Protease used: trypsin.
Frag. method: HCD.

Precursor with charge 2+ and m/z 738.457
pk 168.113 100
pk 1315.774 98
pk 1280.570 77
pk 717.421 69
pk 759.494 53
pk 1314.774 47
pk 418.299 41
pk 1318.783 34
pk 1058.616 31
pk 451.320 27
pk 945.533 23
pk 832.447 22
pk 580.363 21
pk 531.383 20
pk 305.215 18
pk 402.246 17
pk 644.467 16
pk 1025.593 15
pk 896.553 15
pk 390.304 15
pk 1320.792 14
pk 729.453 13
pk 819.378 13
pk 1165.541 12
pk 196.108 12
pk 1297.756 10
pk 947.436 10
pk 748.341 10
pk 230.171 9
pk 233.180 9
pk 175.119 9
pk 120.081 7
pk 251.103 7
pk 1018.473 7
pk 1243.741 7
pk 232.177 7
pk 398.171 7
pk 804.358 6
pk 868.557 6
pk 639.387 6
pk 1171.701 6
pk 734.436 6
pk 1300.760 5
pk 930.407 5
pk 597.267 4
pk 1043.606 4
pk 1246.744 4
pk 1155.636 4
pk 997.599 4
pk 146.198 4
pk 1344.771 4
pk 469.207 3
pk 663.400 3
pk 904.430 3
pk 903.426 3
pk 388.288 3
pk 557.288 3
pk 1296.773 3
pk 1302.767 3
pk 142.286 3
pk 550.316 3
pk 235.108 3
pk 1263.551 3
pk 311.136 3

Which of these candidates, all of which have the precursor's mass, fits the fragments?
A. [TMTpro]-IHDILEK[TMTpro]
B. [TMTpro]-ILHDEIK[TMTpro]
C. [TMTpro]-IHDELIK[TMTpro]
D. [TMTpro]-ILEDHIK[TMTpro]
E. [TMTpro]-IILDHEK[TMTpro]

E, that is, [TMTpro]-IILDHEK[TMTpro].

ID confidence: confident, 99%
Interpreted peaks: 717.421 [y3]; 759.494 [b4]; 418.299 [b1]; 1058.616 [y6]; 451.320 [y1]; 945.533 [y5]; 832.447 [y4]; 580.363 [y2]; 531.383 [b2]; 305.215 [whole tag]; 644.467 [b3]; 1025.593 [b6]; 896.553 [b5]; 390.304 [a1]; 729.453 [precursor-H2O²⁺]; 868.557 [a5]; 997.599 [a6]